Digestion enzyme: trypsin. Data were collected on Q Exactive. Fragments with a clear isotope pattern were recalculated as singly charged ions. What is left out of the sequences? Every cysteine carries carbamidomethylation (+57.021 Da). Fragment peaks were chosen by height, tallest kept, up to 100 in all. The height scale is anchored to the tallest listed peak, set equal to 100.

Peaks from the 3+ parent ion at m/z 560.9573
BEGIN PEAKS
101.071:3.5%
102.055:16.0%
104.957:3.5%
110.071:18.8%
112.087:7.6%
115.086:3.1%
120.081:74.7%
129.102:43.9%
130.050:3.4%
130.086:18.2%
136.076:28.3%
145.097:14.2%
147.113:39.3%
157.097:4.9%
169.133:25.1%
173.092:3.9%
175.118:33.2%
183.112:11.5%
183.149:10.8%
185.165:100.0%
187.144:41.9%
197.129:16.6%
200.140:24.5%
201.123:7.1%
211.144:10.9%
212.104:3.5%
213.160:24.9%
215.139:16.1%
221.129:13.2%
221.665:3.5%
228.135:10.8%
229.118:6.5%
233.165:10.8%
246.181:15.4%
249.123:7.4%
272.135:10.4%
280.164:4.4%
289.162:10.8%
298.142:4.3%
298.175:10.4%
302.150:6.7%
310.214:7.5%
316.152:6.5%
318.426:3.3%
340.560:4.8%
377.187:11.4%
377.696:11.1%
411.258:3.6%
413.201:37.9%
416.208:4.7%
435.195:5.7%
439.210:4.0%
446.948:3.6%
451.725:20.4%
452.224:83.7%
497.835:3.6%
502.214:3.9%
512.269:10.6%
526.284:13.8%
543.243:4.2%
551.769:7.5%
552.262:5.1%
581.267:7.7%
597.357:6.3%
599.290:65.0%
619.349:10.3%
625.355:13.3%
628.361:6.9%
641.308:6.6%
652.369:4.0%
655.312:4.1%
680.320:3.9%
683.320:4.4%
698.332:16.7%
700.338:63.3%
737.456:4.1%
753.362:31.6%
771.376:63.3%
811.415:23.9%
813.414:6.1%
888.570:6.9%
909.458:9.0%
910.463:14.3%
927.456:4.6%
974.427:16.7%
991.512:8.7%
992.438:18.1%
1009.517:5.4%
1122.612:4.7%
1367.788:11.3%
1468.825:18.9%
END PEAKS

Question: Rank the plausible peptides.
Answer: IPVTDVEGVATFYNR - secure

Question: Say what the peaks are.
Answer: 452.224 (y3); 120.081 (imm(F)); 599.290 (y4); 700.338 (y5); 771.376 (y6); 129.102 (internal GV-CO); 413.201 (internal PVTD); 175.118 (y1); 753.362 (y6-H2O); 136.076 (imm(Y)); 169.133 (internal PV-CO); 811.415 (b8); 197.129 (internal PV); 102.055 (imm(E)); 145.097 (internal AT-CO); 526.284 (b5); 625.355 (b6); 221.129 (internal TF-CO); 183.112 (internal VT-H2O); 377.187 (y6-H2O++); 211.144 (b2); 289.162 (y2); 228.135 (internal GVA); 183.149 (a2); 512.269 (internal PVTDV); 298.175 (internal PVT); 272.135 (y2-NH3); 909.458 (y8-H2O); 112.087 (imm(R-NH3)); 310.214 (b3); 249.123 (internal TF); 201.123 (internal VT); 641.308 (internal PVTDVE); 316.152 (internal VTD); 229.118 (internal VE); 597.357 (a6); 435.195 (y3-NH3); 157.097 (internal GV); 927.456 (y8); 280.164 (internal PVT-H2O); 173.092 (internal AT); 411.258 (b4)